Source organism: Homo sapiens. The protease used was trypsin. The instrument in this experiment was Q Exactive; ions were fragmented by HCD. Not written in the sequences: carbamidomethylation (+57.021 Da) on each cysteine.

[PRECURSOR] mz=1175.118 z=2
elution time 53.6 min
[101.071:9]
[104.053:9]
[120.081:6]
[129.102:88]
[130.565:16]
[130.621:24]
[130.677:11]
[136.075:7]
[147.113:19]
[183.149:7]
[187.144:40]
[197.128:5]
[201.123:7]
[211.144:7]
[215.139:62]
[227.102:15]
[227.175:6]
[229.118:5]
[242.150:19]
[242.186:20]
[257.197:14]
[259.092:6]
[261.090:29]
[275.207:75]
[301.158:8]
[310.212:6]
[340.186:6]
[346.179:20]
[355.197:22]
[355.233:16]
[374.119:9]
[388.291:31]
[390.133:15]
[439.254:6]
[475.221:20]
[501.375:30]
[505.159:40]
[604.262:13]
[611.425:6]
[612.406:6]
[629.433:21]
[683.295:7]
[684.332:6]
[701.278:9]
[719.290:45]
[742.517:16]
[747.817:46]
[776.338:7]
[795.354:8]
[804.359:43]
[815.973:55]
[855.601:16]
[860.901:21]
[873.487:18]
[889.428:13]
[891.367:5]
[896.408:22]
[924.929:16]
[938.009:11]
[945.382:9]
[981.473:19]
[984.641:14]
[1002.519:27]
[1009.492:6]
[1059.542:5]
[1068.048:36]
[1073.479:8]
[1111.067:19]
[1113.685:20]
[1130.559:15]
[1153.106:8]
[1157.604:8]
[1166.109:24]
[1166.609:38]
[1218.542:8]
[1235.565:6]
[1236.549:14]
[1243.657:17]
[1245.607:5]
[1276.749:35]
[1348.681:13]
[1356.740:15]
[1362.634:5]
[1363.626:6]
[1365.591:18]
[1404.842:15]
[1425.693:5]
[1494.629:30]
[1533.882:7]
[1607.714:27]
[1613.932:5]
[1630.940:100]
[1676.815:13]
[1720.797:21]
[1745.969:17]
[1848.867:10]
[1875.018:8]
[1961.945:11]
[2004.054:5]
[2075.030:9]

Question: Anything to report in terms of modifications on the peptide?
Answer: Negative.

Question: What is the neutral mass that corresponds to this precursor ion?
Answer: 2348.221 Da, where the mass equals 2 times (m/z − 1.00728).

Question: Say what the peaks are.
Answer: 147.11: y1 | 275.21: y2 | 388.29: y3 | 501.38: y4 | 629.43: y5 | 742.52: y6 | 855.60: y7 | 984.64: y8 | 1113.69: y9 | 1276.75: y10 | 1404.84: y11 | 1533.88: y12 | 1630.94: y13 | 815.97: y13^2+ | 1745.97: y14 | 873.49: y14^2+ | 1875.02: y15 | 938.01: y15^2+ | 2004.05: y16 | 1002.52: y16^2+ | 1068.05: y17^2+ | 215.14: b2 | 346.18: b3 | 475.22: b4 | 604.26: b5 | 719.29: b6 | 945.38: b8 | 1073.48: b9 | 1236.55: b10 | 1365.59: b11 | 683.30: b11^2+ | 1494.63: b12 | 747.82: b12^2+ | 1607.71: b13 | 804.36: b13^2+ | 1720.80: b14 | 860.90: b14^2+ | 1848.87: b15 | 924.93: b15^2+ | 1961.95: b16 | 981.47: b16^2+ | 2075.03: b17 | 129.10: y1-H2O | 257.20: y2-H2O | 612.41: y5-NH3 | 1059.54: y17-NH3^2+ | 197.13: b2-H2O | 701.28: b6-H2O | 1218.54: b10-H2O | 795.35: b13-H2O^2+ | 187.14: a2 | 1166.11: p-H2O^2+ | 1166.61: p-NH3^2+ | 227.10: int. PE | 227.18: int. LL | 242.15: int. LQ | 242.19: int. IK | 259.09: int. EE | 261.09: int. ME | 355.20: int. PEK | 355.23: int. LLQ | 374.12: int. EED | 390.13: int. MEE | 505.16: int. MEED | 101.07: immonium Q | 104.05: immonium M | 136.08: immonium Y

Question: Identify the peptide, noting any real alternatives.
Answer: TLMEEDPEKYEELLQLIKK (99%)

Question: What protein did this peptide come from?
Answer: NADPH-dependent 3-demethoxyubiquinone 3-hydroxylase, mitochondrial (COQ7, Q99807), residues 155 to 173.

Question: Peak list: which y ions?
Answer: y1, y2, y3, y4, y5, y6, y7, y8, y9, y10, y11, y12, y13, y14, y15, y16 and y17.